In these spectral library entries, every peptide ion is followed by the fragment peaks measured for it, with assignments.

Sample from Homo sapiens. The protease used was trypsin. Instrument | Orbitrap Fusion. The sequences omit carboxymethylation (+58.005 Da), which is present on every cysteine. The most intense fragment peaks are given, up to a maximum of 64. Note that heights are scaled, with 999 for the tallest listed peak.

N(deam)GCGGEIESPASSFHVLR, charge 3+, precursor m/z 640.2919
110.072|141 imm. H;
120.081|421 imm. F;
129.103|370;
130.087|102;
134.028|551;
136.076|260;
147.114|163;
173.056|127 b2;
173.466|147;
175.120|285 y1;
183.150|115;
185.166|425 internal-VL-CO;
187.072|155 internal-GE;
187.109|178;
197.130|112;
201.124|117;
211.145|134;
213.162|151 internal-VL;
215.139|164 internal-EI-CO;
217.082|109 internal-ES;
219.045|140 internal-GC;
225.124|109 internal-EI-H2O;
243.137|224 internal-EI;
244.095|276 internal-GGE;
256.131|116 internal-SPA;
288.203|125 y2;
306.079|180 a3;
310.214|152;
330.167|137 internal-IES;
334.074|139 b3;
357.177|124 internal-GGEI;
387.274|154 y3;
405.111|151 internal-CGGE;
423.240|152 y7++;
452.325|119;
481.088|118;
507.285|906 y9++;
524.336|285 y4;
541.799|130 y10-H2O++;
550.801|593 y10++;
576.346|133;
577.164|153 b6;
590.348|130;
606.319|331 y11-H2O++;
615.337|122;
671.404|200 y5;
671.865|138 y12++;
672.377|222;
676.372|125;
729.391|194;
758.434|309 y6;
795.810|111;
796.971|112;
845.471|639 y7;
853.975|160;
854.481|203;
870.474|164;
916.511|279 y8;
925.518|618;
969.539|139;
1013.562|999 y9;
1038.609|181;
1100.596|456 y10;
1229.636|250 y11
Reliability: 98%

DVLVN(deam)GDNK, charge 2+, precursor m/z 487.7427
120.081|163;
128.083|66;
129.067|47;
129.104|366 y1-H2O;
130.087|121 y1-NH3;
136.076|122;
142.087|110;
147.113|162 y1;
169.635|79;
185.167|128 internal-VL-CO;
187.109|999 a2;
198.172|83;
213.163|111 internal-VL;
215.104|390 b2;
239.116|111;
240.100|183;
258.146|152;
261.158|142 y2;
383.658|76;
386.607|84;
390.414|86;
433.207|186 y4;
443.060|72;
462.891|76;
530.316|106;
548.239|268 y5;
572.306|116;
622.946|101;
630.290|120 y6-NH3;
647.309|193 y6;
675.353|84;
701.328|172;
713.423|87;
760.386|89 y7
Reliability: 99%

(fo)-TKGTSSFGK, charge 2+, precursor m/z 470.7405
120.081|103 imm. F;
129.102|843 y1-H2O;
130.086|104 y1-NH3;
141.102|62;
147.113|153 y1;
168.113|17;
169.097|21;
186.124|120 y2-H2O;
187.108|34 y2-NH3;
196.108|557;
204.135|354 y2;
212.140|22;
222.124|55;
230.150|62 a2;
235.118|18;
240.135|60 b2-H2O;
253.130|24;
297.120|20;
297.157|84 b3-H2O;
315.131|33;
315.168|37 b3;
351.204|159 y3;
380.195|18;
388.703|23;
397.708|72 y8-NH3++;
406.221|57 y8++;
411.212|25;
416.209|22;
430.719|47;
434.205|24;
438.237|108 y4;
439.725|249;
443.727|34;
444.190|20;
452.215|18;
452.732|160;
461.738|77 p-H2O++;
462.234|77 p-NH3++;
480.213|17;
501.215|24;
507.260|18 y5-H2O;
519.225|23;
525.270|192 y5;
536.249|23;
537.239|21;
554.259|38;
555.255|20;
572.271|37 b6-H2O;
590.288|19;
608.307|23 y6-H2O;
626.318|200 y6;
639.305|22;
647.320|47;
657.306|17;
665.329|151 y7-H2O;
675.315|21;
683.340|999 y7;
693.328|18;
709.357|17;
740.330|29;
776.364|16 b8-H2O;
794.387|18;
811.416|17;
812.395|29
Reliability: 90%

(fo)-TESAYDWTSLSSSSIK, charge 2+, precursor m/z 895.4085
120.080|96;
123.061|50;
129.102|75 y1-H2O;
130.050|70 b1;
136.076|160 imm. Y;
145.562|49;
147.112|131 y1;
159.091|131 imm. W;
163.805|59;
241.083|74 b2-H2O;
253.404|70;
259.094|93 b2;
261.321|58;
262.417|74;
310.104|103;
328.115|999 b3-H2O;
346.126|136 b3;
381.139|68;
399.153|816 b4-H2O;
417.164|335 b4;
434.263|80 y4;
437.177|91;
481.389|72;
521.295|183 y5;
608.329|368 y6;
690.309|95;
720.340|73;
721.406|158 y7;
808.446|352 y8;
824.406|72;
878.442|93;
909.494|420 y9;
997.832|78;
1095.568|256 y10;
1210.601|341 y11;
1373.677|206 y12;
1374.662|183
Reliability: 90%